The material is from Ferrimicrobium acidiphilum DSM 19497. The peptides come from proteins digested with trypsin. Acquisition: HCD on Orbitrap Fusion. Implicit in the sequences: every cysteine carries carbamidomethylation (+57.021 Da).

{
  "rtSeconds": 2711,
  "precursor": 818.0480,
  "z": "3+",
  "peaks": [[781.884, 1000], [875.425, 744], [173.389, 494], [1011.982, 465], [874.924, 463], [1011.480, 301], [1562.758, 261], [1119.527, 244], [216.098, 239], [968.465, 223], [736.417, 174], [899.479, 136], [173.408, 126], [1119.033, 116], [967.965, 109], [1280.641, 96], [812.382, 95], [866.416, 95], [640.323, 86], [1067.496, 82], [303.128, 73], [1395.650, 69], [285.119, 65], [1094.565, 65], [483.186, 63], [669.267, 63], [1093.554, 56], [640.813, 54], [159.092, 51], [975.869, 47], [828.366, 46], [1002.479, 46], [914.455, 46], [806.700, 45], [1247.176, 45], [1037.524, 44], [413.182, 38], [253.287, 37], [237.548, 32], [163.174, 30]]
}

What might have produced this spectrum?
{"TNSQSWWPADWGHYGPFFIR": "almost certain"}

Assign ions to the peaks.
736.417  y6
899.479  y7
1093.554  y9
640.323  y10^2
1562.758  y13
781.884  y13^2
874.924  y14^2
967.965  y15^2
1011.480  y16^2
1119.033  y18^2
216.098  b2
303.128  b3
866.416  y14-17^2
1002.479  y16-18^2
285.119  b3-18
413.182  b4-18
812.382  prec-17^3
159.092  imm. W
875.425  y14^2 isotope
968.465  y15^2 isotope
1011.982  y16^2 isotope
1094.565  y9 isotope
1119.527  y18^2 isotope

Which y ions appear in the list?
y6, y7, y9, y10, y13, y14, y15, y16 and y18.

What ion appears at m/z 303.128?
That's b3 at m/z 303.128, in other words the first 3 residues (TNS), charge 1+.